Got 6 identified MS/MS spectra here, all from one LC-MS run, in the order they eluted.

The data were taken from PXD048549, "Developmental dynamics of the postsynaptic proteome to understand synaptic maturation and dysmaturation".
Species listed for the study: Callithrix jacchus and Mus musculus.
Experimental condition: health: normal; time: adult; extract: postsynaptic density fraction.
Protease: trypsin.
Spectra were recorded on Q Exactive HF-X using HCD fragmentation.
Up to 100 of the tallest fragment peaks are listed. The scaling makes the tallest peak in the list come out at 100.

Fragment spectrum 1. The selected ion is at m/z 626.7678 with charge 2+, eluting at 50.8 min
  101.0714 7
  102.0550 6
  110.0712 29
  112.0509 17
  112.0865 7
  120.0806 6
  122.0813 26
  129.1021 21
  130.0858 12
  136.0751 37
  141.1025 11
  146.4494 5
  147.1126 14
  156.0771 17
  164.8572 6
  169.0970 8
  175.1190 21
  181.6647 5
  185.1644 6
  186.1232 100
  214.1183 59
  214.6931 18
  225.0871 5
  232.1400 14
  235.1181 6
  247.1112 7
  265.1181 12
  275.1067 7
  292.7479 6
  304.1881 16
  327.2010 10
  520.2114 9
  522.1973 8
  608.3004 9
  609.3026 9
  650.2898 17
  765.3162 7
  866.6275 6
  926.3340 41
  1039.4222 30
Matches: {"NVIC(cm)DKC(cm)EGR": "99%"}
Interpreted peaks: {"a2": 186.12, "b2": 214.12, "y7": 926.33, "y8": 1039.42, "y1": 175.12, "y5": 650.29, "y2": 232.14, "b3": 327.20, "y8++": 520.21, "y4": 522.20, "y6": 765.32, "int(IC(cm))": 275.11, "imm(R-NH3)": 112.09, "int(IC(cm)-CO)": 247.11, "imm(E)": 102.06}

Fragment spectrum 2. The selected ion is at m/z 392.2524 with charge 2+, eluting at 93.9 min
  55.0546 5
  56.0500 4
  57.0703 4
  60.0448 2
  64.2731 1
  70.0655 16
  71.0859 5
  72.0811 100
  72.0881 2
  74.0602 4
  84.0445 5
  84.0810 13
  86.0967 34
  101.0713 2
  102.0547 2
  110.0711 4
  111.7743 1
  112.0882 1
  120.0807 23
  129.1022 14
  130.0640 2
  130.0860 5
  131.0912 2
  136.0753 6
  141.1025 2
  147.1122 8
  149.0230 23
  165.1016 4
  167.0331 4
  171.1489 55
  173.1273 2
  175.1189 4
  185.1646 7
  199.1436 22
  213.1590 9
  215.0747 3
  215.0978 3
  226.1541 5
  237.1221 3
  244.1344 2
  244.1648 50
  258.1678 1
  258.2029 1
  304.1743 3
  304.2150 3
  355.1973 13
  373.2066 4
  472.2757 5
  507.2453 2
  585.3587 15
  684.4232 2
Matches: {"VVILDPK": "99%"}
Interpreted peaks: {"imm(V)": 72.08, "a2": 171.15, "y2": 244.16, "imm(L/I)": 86.10, "b2": 199.14, "imm(P)": 70.07, "y5": 585.36, "y1-H2O": 129.10, "imm(K-NH3)": 84.08, "int(VI)": 213.16, "y1": 147.11, "int(VI-CO)": 185.16, "y2-H2O": 226.15, "y1-NH3": 130.09, "y4": 472.28, "y6": 684.42}

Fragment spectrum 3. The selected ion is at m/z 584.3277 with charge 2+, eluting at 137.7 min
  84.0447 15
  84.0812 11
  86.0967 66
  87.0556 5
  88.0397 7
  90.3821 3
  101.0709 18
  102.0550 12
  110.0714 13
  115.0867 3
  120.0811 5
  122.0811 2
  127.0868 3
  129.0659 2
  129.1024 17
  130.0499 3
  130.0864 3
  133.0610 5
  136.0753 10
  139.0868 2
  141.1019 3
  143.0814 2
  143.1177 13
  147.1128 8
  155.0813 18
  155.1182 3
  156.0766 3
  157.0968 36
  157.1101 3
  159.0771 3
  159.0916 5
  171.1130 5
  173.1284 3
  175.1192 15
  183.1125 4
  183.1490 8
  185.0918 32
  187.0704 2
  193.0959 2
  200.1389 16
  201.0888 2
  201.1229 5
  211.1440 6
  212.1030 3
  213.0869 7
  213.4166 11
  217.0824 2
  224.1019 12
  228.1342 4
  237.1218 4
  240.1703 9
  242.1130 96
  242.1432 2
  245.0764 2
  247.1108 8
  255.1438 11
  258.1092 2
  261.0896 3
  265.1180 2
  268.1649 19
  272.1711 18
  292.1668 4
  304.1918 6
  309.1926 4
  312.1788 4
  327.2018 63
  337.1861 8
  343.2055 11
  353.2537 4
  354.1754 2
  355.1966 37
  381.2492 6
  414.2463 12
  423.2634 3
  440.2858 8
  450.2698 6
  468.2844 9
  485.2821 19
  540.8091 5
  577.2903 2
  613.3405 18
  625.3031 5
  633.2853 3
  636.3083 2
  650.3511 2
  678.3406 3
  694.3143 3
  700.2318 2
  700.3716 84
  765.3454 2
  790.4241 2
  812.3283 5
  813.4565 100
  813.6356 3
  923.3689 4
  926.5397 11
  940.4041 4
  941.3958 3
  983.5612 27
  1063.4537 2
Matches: {"SPGIISQAAAPR": "99%"}
Interpreted peaks: {"y8": 813.46, "b3": 242.11, "y7": 700.37, "imm(L/I)": 86.10, "a4": 327.20, "b4": 355.20, "a2": 157.10, "b2": 185.09, "y10": 983.56, "int(PGI)": 268.16, "y5": 485.28, "y6": 613.34, "y2": 272.17, "imm(Q)": 101.07, "int(PG)": 155.08, "y1": 175.12, "imm(Q-NH3)": 84.04, "int(GI-CO)": 143.12, "b3-H2O": 224.10, "y4": 414.25, "y9": 926.54, "y2-NH3": 255.14, "y3": 343.21, "b5": 468.28, "b4-H2O": 337.19, "a5": 440.29, "b5-H2O": 450.27, "int(PGII)": 381.25, "int(IS)": 201.12, "int(GI)": 171.11, "y11++": 540.81, "int(IS-H2O)": 183.11, "int(AA-CO)": 115.09, "int(PG-CO)": 127.09, "int(IS-CO)": 173.13, "int(AA)": 143.08}

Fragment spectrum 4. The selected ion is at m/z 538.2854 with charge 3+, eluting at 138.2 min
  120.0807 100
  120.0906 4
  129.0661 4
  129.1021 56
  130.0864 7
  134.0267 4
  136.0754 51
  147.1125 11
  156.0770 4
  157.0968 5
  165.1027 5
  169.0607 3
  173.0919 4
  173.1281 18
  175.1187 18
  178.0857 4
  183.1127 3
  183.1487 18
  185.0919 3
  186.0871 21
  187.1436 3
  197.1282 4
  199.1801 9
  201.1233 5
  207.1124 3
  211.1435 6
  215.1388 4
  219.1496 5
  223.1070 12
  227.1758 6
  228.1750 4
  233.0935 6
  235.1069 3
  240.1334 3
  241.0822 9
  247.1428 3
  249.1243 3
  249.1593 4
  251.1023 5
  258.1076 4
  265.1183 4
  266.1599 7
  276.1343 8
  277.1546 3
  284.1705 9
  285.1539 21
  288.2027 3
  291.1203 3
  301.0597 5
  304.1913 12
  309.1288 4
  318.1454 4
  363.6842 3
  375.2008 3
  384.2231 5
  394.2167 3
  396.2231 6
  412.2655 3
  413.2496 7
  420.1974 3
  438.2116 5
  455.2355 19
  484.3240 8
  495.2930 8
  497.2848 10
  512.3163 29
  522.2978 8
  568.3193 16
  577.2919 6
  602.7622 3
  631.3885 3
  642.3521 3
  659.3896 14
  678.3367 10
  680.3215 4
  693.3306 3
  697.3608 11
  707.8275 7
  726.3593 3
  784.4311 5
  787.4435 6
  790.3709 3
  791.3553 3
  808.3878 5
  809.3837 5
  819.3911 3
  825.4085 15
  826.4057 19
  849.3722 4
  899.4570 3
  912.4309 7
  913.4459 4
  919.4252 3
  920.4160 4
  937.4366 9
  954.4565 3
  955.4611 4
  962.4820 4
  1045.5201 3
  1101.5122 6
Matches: {"KVGQVFQEELGNHK": "99%"}
Interpreted peaks: {"imm(F)": 120.08, "y1-H2O": 129.10, "b5": 512.32, "int(VGQ)": 285.15, "y7": 826.41, "y4": 455.24, "y5": 568.32, "b6": 659.39, "y6": 697.36, "y1": 147.11, "y8-NH3": 937.44, "y2": 284.17, "b5-NH3": 495.29, "a5": 484.32, "y2-H2O": 266.16, "b4": 413.25, "y1-NH3": 130.09, "b4-NH3": 396.22, "b2-NH3": 211.14, "y9": 1101.51, "b7": 787.44, "y4-NH3": 438.21, "y7-NH3": 809.38, "y7-H2O": 808.39, "int(VGQV)": 384.22, "int(GNH)": 309.13, "b6-NH3": 642.35, "y8": 954.46, "a6": 631.39, "y12++": 693.33, "b8-NH3": 899.46, "b9": 1045.52, "int(QVF)": 375.20}

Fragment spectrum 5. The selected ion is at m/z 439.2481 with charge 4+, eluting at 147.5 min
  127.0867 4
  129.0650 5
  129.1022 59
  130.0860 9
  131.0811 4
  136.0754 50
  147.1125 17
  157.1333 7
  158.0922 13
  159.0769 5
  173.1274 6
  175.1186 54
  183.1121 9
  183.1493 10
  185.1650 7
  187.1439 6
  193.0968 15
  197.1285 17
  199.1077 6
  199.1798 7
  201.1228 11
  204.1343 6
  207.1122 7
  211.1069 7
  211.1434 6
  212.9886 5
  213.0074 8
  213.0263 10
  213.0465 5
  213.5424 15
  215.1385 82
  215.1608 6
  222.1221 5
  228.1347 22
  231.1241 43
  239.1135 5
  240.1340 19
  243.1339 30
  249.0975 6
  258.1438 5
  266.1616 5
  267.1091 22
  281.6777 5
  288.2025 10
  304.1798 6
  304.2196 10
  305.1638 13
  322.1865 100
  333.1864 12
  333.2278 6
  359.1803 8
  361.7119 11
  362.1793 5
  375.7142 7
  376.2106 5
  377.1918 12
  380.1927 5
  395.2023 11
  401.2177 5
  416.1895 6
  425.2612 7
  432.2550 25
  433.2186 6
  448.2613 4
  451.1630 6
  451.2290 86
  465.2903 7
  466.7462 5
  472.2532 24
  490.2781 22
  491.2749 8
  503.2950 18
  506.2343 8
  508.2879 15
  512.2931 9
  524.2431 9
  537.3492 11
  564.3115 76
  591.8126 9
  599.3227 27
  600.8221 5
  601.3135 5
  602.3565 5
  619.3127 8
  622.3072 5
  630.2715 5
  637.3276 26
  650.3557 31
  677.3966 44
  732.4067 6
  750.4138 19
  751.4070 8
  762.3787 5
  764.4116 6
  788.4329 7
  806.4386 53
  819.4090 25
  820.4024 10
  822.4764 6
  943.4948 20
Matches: {"KRPTPLEIGYSSHLR": "90%"}
Interpreted peaks: {"y1": 175.12, "imm(Y)": 136.08, "y5": 599.32, "y7": 819.41, "y1-NH3": 158.09, "y2": 288.20, "y4": 512.29, "y3": 425.26, "b4-H2O": 465.29, "b7": 822.48, "y8++": 466.75, "b5-H2O++": 281.68}

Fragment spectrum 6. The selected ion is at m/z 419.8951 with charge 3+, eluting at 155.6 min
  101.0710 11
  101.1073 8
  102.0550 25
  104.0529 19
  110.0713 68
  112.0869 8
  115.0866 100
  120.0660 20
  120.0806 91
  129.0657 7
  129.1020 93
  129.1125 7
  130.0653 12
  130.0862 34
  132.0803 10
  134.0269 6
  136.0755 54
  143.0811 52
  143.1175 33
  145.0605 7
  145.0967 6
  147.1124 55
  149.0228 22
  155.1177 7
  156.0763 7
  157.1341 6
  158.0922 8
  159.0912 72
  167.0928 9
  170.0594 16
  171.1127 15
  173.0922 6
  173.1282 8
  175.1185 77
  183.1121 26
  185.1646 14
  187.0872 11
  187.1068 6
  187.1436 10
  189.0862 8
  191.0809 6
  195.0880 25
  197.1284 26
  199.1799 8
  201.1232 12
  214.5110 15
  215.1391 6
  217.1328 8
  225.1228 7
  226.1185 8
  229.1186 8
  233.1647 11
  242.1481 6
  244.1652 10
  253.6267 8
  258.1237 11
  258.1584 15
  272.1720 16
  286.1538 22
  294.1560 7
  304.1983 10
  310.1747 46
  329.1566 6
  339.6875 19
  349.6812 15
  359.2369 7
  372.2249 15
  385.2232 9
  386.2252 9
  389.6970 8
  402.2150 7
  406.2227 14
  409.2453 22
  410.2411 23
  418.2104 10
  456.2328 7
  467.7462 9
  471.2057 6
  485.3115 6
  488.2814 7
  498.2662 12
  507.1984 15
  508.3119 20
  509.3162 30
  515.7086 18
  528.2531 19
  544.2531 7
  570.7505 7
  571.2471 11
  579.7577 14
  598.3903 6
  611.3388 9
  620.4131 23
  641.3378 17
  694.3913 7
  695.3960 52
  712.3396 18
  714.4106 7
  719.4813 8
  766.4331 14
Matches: {"(pyro)-QVLVGHLTHDR": "90%"}
Interpreted peaks: {"y1": 175.12, "imm(H)": 110.07, "a2": 183.11, "y4": 528.25, "y5": 641.34, "imm(Q)": 101.07, "y7++": 418.21, "y8++": 467.75, "y1-NH3": 158.09, "y6++": 389.70, "imm(R-NH3)": 112.09, "imm(R)": 129.11}